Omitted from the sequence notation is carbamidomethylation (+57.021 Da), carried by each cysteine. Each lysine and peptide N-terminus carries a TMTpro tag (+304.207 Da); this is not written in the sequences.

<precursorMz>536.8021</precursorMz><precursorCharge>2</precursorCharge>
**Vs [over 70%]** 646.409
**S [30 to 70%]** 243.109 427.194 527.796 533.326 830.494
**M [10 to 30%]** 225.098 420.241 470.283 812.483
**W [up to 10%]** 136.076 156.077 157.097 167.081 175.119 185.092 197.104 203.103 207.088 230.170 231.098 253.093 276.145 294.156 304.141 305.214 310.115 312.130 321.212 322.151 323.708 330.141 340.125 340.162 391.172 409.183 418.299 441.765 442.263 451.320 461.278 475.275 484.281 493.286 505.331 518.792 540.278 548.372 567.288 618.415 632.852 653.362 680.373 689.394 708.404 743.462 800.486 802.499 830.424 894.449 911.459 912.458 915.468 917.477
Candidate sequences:
1. DLLPSHS | 99%
Modifications: only the fixed ones
Chemical formula: C41[13C]7H78N10[15N]2O15
Precursor error: +1.1 ppm
Bond coverage: 6 of 6
Protein: Methylcrotonoyl-CoA carboxylase subunit alpha, mitochondrial (Mccc1, Q99MR8)
Observed mass: 1071.590 Da
Order not shown by the fragments: none
Identified fragments:
157.097  internal-PS-28
167.081  internal-PS-18
185.092  internal-PS
225.098  y2-18
243.109  y2
304.141  internal-PSH-18
305.214  cleaved tag
312.130  y3-18
322.151  internal-PSH
330.141  y3
409.183  y4-18
420.241  b1
427.194  y4
475.275  b6-18^2
484.281  b6^2
505.331  a2
527.796  p-18^2
533.326  b2
540.278  y5
618.415  a3
646.409  b3
653.362  y6
743.462  b4
802.499  a5
812.483  b5-18
830.494  b5

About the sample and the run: Organism of origin: Mus musculus. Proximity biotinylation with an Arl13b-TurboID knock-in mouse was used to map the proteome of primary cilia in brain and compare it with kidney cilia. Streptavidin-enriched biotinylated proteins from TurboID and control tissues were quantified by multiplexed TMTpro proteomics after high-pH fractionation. Recorded for this sample: extract: streptavidin-enriched biotinylated proteins; fraction: fraction 3. Digest: trypsin. Fragmentation = HCD.